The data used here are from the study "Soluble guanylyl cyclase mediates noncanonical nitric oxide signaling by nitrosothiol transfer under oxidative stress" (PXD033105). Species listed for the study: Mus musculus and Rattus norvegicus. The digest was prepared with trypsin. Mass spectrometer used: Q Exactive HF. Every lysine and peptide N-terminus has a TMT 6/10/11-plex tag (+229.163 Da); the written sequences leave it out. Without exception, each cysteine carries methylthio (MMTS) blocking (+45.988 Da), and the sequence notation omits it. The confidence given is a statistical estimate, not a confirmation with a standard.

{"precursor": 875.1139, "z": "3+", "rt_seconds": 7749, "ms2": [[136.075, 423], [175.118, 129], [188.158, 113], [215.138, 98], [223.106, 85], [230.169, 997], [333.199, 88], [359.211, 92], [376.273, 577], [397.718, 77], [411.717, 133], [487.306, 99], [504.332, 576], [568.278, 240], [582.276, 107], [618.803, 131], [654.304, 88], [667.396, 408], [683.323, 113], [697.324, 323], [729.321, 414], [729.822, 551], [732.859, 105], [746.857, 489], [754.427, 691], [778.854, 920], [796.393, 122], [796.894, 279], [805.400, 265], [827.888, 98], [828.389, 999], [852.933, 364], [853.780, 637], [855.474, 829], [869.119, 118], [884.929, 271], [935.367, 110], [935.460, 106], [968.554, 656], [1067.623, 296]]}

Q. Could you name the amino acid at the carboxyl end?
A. Lysine, K.

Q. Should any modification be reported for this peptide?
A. Yes, report oxidation on M6.

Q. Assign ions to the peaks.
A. {"136.075": "Y immonium", "215.138": "internal-IT", "230.169": "whole tag", "376.273": "y1", "411.717": "b5 2+", "487.306": "y2-NH3", "504.332": "y2", "667.396": "y3", "729.321": "b10 2+", "729.822": "b10 2+ isotope", "754.427": "y4", "778.854": "b11 2+", "805.400": "b5-NH3", "828.389": "b12 2+", "853.780": "prec-CH4SO 3+", "855.474": "y5", "884.929": "b13 2+", "935.460": "b14 2+", "968.554": "y6", "1067.623": "y7"}

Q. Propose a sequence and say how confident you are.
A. {"SGRYEM[Oxidation]EETEVVITSYQK": "99%"}

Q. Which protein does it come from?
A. Non-muscle caldesmon (Cald1, Q62736, Rattus norvegicus), residues 151 to 168.

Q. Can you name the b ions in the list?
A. b5, b10, b11, b12, b13 and b14.